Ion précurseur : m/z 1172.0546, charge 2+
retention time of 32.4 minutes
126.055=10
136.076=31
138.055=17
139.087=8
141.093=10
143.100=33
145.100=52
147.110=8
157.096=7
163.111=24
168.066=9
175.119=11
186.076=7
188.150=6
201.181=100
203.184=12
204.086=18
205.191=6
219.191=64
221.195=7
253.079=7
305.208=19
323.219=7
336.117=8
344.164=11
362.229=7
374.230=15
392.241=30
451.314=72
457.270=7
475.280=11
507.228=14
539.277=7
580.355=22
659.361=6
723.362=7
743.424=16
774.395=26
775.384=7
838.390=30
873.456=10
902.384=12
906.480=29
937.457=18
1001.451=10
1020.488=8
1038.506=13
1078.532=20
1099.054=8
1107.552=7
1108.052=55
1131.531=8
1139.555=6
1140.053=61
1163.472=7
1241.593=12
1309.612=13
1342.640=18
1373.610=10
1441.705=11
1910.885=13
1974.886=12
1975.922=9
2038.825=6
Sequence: [iTRAQ8plex]-SM[Oxidation]TM[Oxidation]DVTYGDYYEK[iTRAQ8plex], 0.99
PTMs: an iTRAQ 8-plex tag on the N-terminus, oxidation on M2, oxidation on M4 and an iTRAQ 8-plex tag on K14 | Calculated mass: 2342.0908 Da | Explained intensity: 41% | Bond coverage: 10 of 13 | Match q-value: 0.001 | Taxon: Penaeus vannamei | Measured neutral mass: 2342.095 Da | Residues the ladder does not order: T3-D5, G9-D10
Labelled peaks: 136.076 -> Y immonium, 305.208 -> whole tag, 336.117 -> internal YGD, 392.241 -> b1, 451.314 -> y1, 475.280 -> b2-CH4SO, 539.277 -> b2, 580.355 -> y2, 723.362 -> b4-CH4SO, 743.424 -> y3, 838.390 -> b5-CH4SO, 902.384 -> b5, 906.480 -> y4, 937.457 -> b6-CH4SO, 1001.451 -> b6, 1038.506 -> b7-CH4SO, 1078.532 -> y6, 1140.053 -> precursor-CH4SO++, 1241.593 -> y7, 1342.640 -> y8, 1373.610 -> b10-CH4SO, 1441.705 -> y9

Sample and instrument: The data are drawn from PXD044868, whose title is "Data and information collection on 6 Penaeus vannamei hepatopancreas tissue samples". The sample material stems from Penaeus vannamei. Conditions of this sample: material: hepatopancreas; treatment: white spot syndrome virus infection; time: 12 h post infection. The protease here was trypsin. Source instrument: Q Exactive HF.